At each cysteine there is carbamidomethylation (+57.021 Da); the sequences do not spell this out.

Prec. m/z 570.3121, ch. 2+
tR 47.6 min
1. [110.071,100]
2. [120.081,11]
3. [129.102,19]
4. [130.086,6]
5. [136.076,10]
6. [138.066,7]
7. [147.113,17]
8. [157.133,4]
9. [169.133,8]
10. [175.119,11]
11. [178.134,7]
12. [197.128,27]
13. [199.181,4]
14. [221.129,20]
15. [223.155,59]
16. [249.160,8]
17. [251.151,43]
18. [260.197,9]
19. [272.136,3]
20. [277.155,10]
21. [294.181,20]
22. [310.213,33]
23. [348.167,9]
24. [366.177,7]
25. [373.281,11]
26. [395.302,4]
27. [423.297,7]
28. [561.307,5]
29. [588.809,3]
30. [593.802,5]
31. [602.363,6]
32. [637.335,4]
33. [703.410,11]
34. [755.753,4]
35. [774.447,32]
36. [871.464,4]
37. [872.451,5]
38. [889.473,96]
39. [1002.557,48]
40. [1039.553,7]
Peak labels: 175.119 y1, 602.363 y5, 703.410 y6, 774.447 y7, 889.473 y8, 1002.557 y9, 251.151 b2, 366.177 b3, 272.136 y2-NH3, 871.464 y8-H2O, 872.451 y8-NH3, 348.167 b3-H2O, 223.155 a2, 561.307 p-H2O^2, 110.071 Imm-H
Call: HLDATTVLNR (prob. 0.99)
Calculated monoisotopic mass: 1138.6095 Da | Share of listed intensity explained: 63% | Observed mass: 1138.610 Da | Order not shown by the fragments: T6-N9

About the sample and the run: Proteins were subjected to digestion with trypsin. Spectra were acquired by HCD fragmentation; the instrument was Orbitrap Exploris 480.